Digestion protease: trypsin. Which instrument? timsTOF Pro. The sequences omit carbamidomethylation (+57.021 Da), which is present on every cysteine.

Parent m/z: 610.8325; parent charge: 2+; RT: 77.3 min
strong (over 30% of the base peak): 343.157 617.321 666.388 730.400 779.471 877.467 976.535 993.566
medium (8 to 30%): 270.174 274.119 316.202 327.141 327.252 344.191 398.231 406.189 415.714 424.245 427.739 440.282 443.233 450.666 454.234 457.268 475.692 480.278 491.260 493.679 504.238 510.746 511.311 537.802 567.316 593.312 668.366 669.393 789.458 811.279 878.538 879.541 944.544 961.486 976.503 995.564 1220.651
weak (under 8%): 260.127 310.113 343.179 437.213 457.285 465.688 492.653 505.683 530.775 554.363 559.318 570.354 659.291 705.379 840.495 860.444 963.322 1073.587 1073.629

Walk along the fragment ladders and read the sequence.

Precursor neutral mass is 1219.650 Da (m/z 610.8325, charge state 2+).

y ladder (C-terminus first), start = water + proton (19.018):
y? 504.238: +485.220 = a gap, not read here
y? 617.321: +113.083 = L/I
y? 730.400: +113.079 = L/I
y? 877.467: +147.067 = F
y? 976.535: +99.068 = V
y? 1073.587: +97.052 = P
From the last y ion up to MH+: 147.07 = F

Here is the b series, read from the N-terminus and starting from a proton (1.007):
b? 344.191: +343.184 = a gap, not read here
b? 491.260: +147.069 = F

Putting the steps together: FPVFLL<485.220>. This is not a full sequence. Read L as L or I.

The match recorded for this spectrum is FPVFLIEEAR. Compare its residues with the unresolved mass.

EEAR weighs 485.223, for the gap of 485.220.
Total: 1219.660 Da calculated, 1219.650 Da from the precursor.

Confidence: 0.99
Peaks accounted for: y4 (504.238); y5 (617.321); y6 (730.400); y7 (877.467); y8 (976.535); y9 (1073.587); b3 (344.191); b4 (491.260); y7-NH3 (860.444); a3 (316.202); p (1220.651)